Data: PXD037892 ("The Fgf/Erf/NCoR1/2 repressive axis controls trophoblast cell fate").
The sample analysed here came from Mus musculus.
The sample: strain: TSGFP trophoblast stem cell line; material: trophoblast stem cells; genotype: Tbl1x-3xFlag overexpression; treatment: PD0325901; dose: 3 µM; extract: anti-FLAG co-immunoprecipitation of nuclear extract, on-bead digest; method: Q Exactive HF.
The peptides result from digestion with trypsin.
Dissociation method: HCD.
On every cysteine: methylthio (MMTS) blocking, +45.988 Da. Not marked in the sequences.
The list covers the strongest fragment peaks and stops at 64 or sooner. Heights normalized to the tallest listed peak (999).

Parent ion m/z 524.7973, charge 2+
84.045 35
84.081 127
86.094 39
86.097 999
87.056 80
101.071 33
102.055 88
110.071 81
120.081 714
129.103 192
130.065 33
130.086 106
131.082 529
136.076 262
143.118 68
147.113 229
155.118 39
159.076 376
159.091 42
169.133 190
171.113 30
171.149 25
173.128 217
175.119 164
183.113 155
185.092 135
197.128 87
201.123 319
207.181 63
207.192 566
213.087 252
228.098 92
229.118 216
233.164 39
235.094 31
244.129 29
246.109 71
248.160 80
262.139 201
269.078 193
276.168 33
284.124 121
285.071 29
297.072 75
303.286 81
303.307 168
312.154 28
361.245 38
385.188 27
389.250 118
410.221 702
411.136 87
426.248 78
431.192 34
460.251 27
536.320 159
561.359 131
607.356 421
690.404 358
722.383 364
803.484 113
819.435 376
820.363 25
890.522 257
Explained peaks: y1 +K = 147.113; y2 +T = 248.160; y3 +L = 361.245; y5 +SL = 561.359; y6 +E = 690.404; y7 +L = 803.484; y8 +S = 890.522; b2 +SA = 159.076; b3 +S = 246.109; y1-H2O = 129.103; y1-NH3 = 130.086; b3-H2O = 228.098; a2 = 131.082; imm E-H2O = 84.045; imm K-NH3 = 84.081; imm L/I = 86.097; imm E = 102.055
Sequences that fit:
- SASLESLLTK (confidence 0.99)
Chemical formula: C45H81N11O17 | Calculated mass: 1047.5812 Da | Precursor error: -1.1 ppm | Matched intensity: 34% | Bonds covered: 7 of 9 | From protein: Myb-binding protein 1A (Mybbp1a, Q7TPV4) | Position in protein: 974-983 | Organism: Mus musculus